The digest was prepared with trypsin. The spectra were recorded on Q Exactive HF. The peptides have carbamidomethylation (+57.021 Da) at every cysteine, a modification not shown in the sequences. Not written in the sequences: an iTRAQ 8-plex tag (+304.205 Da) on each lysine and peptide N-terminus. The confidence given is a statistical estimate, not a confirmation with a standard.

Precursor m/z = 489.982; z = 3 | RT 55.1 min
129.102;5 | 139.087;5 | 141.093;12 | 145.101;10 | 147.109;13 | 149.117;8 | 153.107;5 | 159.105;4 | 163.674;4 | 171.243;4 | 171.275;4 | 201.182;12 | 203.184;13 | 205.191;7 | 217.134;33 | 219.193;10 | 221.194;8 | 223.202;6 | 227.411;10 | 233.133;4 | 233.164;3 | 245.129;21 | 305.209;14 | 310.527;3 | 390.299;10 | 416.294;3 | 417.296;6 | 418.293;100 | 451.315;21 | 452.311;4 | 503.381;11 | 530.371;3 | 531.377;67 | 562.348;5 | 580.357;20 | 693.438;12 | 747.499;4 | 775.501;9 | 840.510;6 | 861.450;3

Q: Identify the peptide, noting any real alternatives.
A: LIPFLEK - secure, 99%

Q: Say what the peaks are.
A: 451.315 [y1] | 580.357 [y2] | 693.438 [y3] | 840.510 [y4] | 418.293 [b1] | 531.377 [b2] | 775.501 [b4] | 562.348 [y2-H2O] | 390.299 [a1] | 503.381 [a2] | 747.499 [a4] | 217.134 [internal PF-CO] | 245.129 [internal PF] | 305.209 [whole tag]

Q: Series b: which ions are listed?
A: b1, b2 and b4.